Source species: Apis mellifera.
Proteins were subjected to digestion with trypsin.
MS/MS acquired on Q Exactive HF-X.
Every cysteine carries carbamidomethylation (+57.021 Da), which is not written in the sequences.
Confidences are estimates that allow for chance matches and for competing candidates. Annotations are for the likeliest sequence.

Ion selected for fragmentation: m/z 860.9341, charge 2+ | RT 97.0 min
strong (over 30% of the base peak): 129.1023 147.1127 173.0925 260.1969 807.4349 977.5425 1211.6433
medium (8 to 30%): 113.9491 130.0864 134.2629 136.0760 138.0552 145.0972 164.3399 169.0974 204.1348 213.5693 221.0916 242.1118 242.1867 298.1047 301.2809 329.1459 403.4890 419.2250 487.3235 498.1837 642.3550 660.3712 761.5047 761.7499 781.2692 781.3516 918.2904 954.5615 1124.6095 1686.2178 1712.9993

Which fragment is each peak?
147.1127 [y1]; 419.2250 [y4]; 660.3712 [y6]; 807.4349 [y7]; 977.5425 [y9]; 1124.6095 [y10]; 1211.6433 [y11]; 173.0925 [b2]; 129.1023 [y1-H2O]; 130.0864 [y1-NH3]; 642.3550 [y6-H2O]; 242.1118 [b3-H2O]; 329.1459 [b4-H2O]; 145.0972 [a2]; 136.0760 [Y immonium]

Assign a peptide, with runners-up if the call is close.
TASSYSFGIFQINSAK - confident, 99%

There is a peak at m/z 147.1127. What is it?
The ion at m/z 147.1127 is y1, corresponding to the last residue (K), charge 1+.

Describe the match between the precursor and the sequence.
Calculated m/z: 860.9307; error: +4.0 ppm.